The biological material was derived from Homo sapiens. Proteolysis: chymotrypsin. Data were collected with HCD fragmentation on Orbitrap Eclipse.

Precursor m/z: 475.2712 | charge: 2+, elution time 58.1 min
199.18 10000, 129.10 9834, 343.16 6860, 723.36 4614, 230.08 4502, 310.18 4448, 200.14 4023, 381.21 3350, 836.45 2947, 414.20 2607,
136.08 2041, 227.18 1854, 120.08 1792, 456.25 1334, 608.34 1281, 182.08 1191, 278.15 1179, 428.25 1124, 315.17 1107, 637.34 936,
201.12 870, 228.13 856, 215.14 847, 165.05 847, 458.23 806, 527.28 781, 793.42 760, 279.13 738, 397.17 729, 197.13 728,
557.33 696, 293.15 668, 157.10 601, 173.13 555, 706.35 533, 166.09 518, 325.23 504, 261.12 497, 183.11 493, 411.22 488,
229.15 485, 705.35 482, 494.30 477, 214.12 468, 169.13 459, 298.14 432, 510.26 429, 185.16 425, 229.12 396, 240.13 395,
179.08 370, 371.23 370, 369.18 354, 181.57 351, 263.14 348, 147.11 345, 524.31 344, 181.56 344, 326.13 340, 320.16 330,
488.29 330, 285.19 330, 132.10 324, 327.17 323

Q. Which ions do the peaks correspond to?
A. y1+ = 182.08, y2+ = 310.18, y3+ = 381.21, y4+ = 494.30, y5+ = 608.34, y6+ = 723.36, y7+ = 836.45, b2+ = 227.18, b4+ = 456.25, y2-NH3+ = 293.15, y6-H2O+ = 705.35, a2+ = 199.18, a4+ = 428.25, int LDN = 343.16, int DNIA = 414.20, immonium Y = 136.08

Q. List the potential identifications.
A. LLDNIAKY [99%]